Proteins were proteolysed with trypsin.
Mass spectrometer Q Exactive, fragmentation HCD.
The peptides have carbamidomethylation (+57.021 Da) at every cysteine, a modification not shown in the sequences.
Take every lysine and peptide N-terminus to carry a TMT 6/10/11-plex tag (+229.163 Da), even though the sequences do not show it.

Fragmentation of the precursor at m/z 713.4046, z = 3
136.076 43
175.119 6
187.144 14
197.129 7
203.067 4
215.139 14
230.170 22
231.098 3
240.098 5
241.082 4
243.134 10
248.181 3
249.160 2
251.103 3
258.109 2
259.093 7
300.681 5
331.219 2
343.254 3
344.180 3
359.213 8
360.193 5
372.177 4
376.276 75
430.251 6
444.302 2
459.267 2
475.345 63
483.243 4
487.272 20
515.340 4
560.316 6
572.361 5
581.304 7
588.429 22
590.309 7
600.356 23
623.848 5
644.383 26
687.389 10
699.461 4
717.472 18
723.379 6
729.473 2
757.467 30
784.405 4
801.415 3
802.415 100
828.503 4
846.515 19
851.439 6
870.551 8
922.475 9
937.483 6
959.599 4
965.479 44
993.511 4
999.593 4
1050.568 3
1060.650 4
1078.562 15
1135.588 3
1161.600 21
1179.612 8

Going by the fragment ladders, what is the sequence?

The precursor is at m/z 713.4046, its charge is 3+, and its neutral mass is 2137.192 Da.

y ladder as read from the C-terminus, with water plus a proton (19.018) as the base:
y1 376.276: +357.258 = K(+229.16)
y2 475.345: +99.069 = V
y3 588.429: +113.084 = L/I
y4 717.472: +129.043 = E
y5 846.515: +129.043 = E
y6 959.599: +113.084 = L/I
y7 1060.650: +101.051 = T
Whole peptide (MH+) minus the last y ion: 1077.55 = residues not identified by this step

b fragments, read from the N-terminus, starting with one proton (1.007):
b1 359.213: +358.206 = E with the terminal +229.16
b2 430.251: +71.038 = A
b3 487.272: +57.021 = G
b4 600.356: +113.084 = L/I
b5 687.389: +87.033 = S
b6 802.415: +115.026 = D
b7 965.479: +163.064 = Y
b8 1078.562: +113.083 = L/I
b9 1179.612: +101.050 = T

The matching sequence is EAGISDYLTIEELVK, which has a calculated mass of 2137.192 Da. The ladders do not distinguish L from I.

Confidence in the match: 99%
Fragment assignments: {"376.276": "y1", "475.345": "y2", "588.429": "y3", "717.472": "y4", "846.515": "y5", "959.599": "y6", "1060.650": "y7", "359.213": "b1", "430.251": "b2", "487.272": "b3", "600.356": "b4", "687.389": "b5", "802.415": "b6", "965.479": "b7", "1078.562": "b8", "1179.612": "b9", "699.461": "y4-H2O", "828.503": "y5-H2O", "784.405": "b6-H2O", "1161.600": "b9-H2O", "331.219": "a1", "572.361": "a4", "937.483": "a7", "1050.568": "a8", "187.144": "internal LT-CO", "197.129": "internal LT-H2O", "203.067": "internal SD", "215.139": "internal LT", "231.098": "internal EE-CO", "241.082": "internal EE-H2O", "243.134": "internal IE", "259.093": "internal EE", "344.180": "internal TIE", "372.177": "internal IEE", "136.076": "immonium Y", "230.170": "whole tag"}